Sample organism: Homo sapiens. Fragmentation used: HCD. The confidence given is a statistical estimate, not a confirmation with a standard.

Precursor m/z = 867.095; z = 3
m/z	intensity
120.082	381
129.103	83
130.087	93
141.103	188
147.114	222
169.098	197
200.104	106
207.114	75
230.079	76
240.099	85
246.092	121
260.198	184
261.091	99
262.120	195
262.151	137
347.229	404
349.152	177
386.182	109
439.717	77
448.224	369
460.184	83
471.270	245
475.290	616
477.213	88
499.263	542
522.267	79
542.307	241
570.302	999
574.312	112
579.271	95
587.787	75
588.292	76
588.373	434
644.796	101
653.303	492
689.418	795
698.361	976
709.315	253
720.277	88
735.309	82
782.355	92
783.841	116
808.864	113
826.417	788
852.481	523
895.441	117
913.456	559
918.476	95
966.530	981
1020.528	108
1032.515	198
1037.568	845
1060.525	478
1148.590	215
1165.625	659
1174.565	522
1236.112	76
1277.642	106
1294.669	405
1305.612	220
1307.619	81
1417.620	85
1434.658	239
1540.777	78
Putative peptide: RDNLAQQSFNMEQANYTIQSLK [99%]
Formula: C110H175N33O38S | Calculated monoisotopic mass: 2598.2496 Da | Backbone bonds with an ion: 19 of 21 | Protein match: Charged multivesicular body protein 5 (CHMP5, Q9NZZ3) | Residues: 79-100 | Organism: Homo sapiens | Observed mass: 2598.263 Da | Order not fixed by the main ion series: R1-N3
Ions assigned:
120.082 Imm-F
129.103 y1-H2O
130.087 y1-NH3
147.114 y1
200.104 int(AQ)
230.079 int(DN)
246.092 int(NM)
260.198 y2
261.091 int(ME)
262.120 int(FN)
347.229 y3
349.152 int(SFN)
386.182 b3
448.224 b8-H2O²⁺
471.270 a4
475.290 y4
477.213 int(QSFN)
499.263 b4
542.307 a5
570.302 b5
574.312 y10-H2O²⁺
579.271 b10-NH3²⁺
587.787 b10²⁺
588.292 b10²⁺ iso1
588.373 y5
644.796 b11-NH3²⁺
653.303 b11²⁺
689.418 y6
698.361 b6
709.315 b12-NH3²⁺
808.864 b14-NH3²⁺
826.417 b7
852.481 y7
895.441 b8-H2O
913.456 b8
966.530 y8
1020.528 y9-NH3
1037.568 y9
1060.525 b9
1148.590 y10-NH3
1165.625 y10
1174.565 b10
1277.642 y11-NH3
1294.669 y11
1305.612 b11
1417.620 b12-NH3
1434.658 b12